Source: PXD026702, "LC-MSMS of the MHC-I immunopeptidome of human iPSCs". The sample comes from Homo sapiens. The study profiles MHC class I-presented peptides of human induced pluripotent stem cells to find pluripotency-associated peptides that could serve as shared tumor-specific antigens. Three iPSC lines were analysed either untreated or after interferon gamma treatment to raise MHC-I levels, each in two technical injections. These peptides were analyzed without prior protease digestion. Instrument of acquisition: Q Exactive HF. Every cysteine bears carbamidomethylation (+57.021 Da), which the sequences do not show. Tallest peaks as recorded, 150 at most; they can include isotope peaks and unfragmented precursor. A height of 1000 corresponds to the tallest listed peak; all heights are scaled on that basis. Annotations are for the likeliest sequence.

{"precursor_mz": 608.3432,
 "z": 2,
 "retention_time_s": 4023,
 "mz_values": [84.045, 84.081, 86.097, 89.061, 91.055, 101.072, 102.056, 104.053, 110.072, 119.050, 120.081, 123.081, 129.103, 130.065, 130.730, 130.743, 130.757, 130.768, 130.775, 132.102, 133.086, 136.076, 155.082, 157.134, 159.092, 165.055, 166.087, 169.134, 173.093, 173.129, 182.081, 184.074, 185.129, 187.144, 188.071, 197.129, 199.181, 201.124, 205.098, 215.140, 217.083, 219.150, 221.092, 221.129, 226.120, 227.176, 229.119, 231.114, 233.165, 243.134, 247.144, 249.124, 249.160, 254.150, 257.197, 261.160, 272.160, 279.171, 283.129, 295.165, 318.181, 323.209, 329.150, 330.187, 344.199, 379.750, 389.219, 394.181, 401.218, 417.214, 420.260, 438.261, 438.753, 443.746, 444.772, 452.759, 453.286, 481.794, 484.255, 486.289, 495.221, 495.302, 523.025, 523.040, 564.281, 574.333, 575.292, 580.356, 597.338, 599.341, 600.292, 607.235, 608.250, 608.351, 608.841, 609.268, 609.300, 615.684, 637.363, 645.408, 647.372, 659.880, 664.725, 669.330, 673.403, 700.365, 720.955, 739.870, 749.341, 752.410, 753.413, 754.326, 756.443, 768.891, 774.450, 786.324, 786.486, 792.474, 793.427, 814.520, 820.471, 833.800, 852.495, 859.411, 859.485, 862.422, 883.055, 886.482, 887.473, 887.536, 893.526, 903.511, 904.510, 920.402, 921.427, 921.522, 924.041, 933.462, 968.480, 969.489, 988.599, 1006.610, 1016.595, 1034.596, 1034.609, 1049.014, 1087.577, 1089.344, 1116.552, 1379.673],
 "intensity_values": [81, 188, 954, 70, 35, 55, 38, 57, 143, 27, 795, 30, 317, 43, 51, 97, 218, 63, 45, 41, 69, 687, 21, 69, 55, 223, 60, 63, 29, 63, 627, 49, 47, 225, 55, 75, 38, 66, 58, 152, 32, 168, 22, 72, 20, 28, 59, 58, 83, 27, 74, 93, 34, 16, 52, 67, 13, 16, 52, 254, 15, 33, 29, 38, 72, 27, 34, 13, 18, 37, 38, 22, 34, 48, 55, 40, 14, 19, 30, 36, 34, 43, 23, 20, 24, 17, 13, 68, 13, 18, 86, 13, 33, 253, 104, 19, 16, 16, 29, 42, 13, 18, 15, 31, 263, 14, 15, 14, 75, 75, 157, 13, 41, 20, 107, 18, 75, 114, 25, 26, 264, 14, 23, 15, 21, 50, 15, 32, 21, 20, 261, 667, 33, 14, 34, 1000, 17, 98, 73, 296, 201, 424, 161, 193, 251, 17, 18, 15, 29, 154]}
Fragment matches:
182.081 → y1
295.165 → y2
1087.577 → y9
257.197 → b2
420.260 → b3
574.333 → b5
673.403 → b6
820.471 → b7
921.522 → b8
1034.609 → b9
903.511 → b8-H2O
1016.595 → b9-H2O
645.408 → a6
792.474 → a7
893.526 → a8
1006.610 → a9
599.341 → precursor-H2O 2+
155.082 → GP internal
169.134 → PV-CO internal
187.144 → TI-CO internal
197.129 → PV internal
215.140 → TI internal
219.150 → VF-CO internal
221.092 → YG internal
221.129 → FT-CO internal
231.114 → FT-H2O internal
247.144 → VF internal
249.124 → FT internal
254.150 → GPV internal
344.199 → PVF internal
401.218 → GPVF internal
417.214 → YGPV internal
84.081 → imm(K-NH3)
86.097 → imm(L/I)
120.081 → imm(F)
136.076 → imm(Y)
904.510 → b8-H2O iso1
Peptide call: KKYGPVFTIY, high
Modifications: none
Calculated monoisotopic mass: 1214.6699 Da
Precursor mass error: +1.6 ppm
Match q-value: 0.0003
Source protein: Cytochrome P450 2S1 (CYP2S1, Q96SQ9)
Protein positions: 62-71
Order not fixed by the main ion series: G4-P5